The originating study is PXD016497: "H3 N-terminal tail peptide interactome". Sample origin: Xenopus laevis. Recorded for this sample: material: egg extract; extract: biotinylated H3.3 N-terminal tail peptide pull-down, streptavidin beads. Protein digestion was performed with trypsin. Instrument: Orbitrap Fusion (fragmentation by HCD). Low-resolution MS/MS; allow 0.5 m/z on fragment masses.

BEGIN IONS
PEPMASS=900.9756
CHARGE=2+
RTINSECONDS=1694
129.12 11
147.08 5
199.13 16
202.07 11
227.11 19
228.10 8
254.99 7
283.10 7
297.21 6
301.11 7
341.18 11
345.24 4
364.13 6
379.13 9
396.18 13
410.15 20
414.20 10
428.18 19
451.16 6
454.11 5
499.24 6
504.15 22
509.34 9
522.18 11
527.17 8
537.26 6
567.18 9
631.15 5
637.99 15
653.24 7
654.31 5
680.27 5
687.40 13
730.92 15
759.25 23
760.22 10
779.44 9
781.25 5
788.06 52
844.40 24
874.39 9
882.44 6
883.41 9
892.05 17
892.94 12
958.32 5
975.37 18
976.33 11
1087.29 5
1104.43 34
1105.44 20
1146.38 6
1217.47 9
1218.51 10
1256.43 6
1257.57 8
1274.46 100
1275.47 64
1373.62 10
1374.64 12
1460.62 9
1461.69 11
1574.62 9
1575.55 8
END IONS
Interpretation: ILNSVGIETDQQRAEK
Match confidence: 99%
PTMs: none
Intensity explained: 73%
Protein match: Large ribosomal subunit protein P2 (rplp2.S, Q6GQC6)
Position in protein: 26-41
Protein's organism: Xenopus laevis
Order taken from the database: Q12-E15
Assignments: y11 1274.46, y11 iso1 1275.47, y14++ 788.06, y9 1104.43, y15++ 844.40, y6 759.25, y9 iso1 1105.44, b4-H2O 410.15, b2 227.11, b4 428.18, y8 975.37, parent-H2O++ 892.05, a2 199.13, y13++ 730.92, y11++ 637.99, y12++ 687.40, y8 iso1 976.33, b3 341.18, y13 iso1 1461.69, y12 1373.62, y6 iso1 760.22, b6-NH3 567.18, y10 1217.47, y13 1460.62, y14 1574.62, y7 874.39, b5-H2O 509.34, y14 iso1 1575.55, y11-NH3 1257.57, b5 527.17, a5 499.24, y11-H2O 1256.43, y1 147.08, y9-NH3 1087.29, y5 631.15, b7-NH3 680.27, y8-NH3 958.32